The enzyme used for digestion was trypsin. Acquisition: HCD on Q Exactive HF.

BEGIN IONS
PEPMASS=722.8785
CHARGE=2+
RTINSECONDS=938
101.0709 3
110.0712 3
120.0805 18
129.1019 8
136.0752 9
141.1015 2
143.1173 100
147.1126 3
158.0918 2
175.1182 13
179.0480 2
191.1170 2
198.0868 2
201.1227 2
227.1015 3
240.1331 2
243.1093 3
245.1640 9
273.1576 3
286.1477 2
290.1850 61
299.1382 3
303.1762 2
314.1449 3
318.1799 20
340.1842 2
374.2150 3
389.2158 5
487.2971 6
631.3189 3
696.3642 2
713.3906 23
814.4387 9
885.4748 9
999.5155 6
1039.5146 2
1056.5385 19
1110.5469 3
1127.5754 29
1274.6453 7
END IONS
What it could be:
1. [Carbamidomethyl]-LFAGNATPELAQR - fairly high, 85%
PTMs: carbamidomethylation on the N-terminus | Calculated monoisotopic mass: 1443.7470 Da | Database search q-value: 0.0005 | Measured neutral mass: 1443.742 Da
Labelled peaks: imm. Q (101.0709), imm. F (120.0805), a1 (143.1173), y1-NH3 (158.0918), y1 (175.1182), internal-PE (227.1015), internal-AGN (243.1093), y2-NH3 (286.1477), a2 (290.1850), y2 (303.1762), internal-AGNA (314.1449), b2 (318.1799), internal-PEL (340.1842), y3 (374.2150), b3 (389.2158), y4 (487.2971), b6 (631.3189), y6-NH3 (696.3642), y6 (713.3906), y7 (814.4387), y8 (885.4748), y9 (999.5155), y10-NH3 (1039.5146), y10 (1056.5385), y11-NH3 (1110.5469), y11 (1127.5754), y12 (1274.6453)